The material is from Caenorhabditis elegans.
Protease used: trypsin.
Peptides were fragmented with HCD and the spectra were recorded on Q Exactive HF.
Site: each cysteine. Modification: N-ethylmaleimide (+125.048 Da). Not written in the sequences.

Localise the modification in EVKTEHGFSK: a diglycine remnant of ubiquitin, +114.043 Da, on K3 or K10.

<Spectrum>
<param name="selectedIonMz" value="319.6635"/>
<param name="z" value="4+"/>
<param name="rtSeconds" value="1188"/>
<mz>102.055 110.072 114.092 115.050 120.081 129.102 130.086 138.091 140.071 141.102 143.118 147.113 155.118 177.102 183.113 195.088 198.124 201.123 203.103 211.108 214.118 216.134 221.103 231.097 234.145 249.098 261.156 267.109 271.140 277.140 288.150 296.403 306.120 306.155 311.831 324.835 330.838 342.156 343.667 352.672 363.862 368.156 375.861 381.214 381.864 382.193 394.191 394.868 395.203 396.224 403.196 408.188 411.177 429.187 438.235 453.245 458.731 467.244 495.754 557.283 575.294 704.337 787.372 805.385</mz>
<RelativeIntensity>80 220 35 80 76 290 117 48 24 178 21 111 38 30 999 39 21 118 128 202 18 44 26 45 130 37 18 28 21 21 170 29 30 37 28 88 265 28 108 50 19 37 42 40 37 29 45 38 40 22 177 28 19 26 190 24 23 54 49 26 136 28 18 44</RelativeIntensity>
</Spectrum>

Evidence: y5^2+ at 288.150, y7^2+ at 403.196 and y4 at 438.235. Fits K3. Does not fit K10. The modified residue is K3: EVK[GG]TEHGFSK.

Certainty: near certain
Annotated peaks: y1-18 = 129.102; imm(H) = 110.072; b2-18 = 211.108; y4 = 438.235; y7^2+ = 403.196; y5^2+ = 288.150; y5 = 575.294; y2 = 234.145; internal TE-28 = 203.103; a2 = 201.123; y1-17 = 130.086; y1 = 147.113; y6-18^2+ = 343.667; a1 = 102.055; imm(F) = 120.081; y6^2+ = 352.672; y7-18^2+ = 394.191; internal TE = 231.097; y2-18 = 216.134; y7 = 805.385; y3 = 381.214; internal HG = 195.088; internal TEH = 368.156; internal EH-18 = 249.098; y6 = 704.337; internal EH = 267.109; internal HGF = 342.156; y5-18 = 557.283; internal HGFS = 429.187; b3-18 = 453.245; y7-18 = 787.372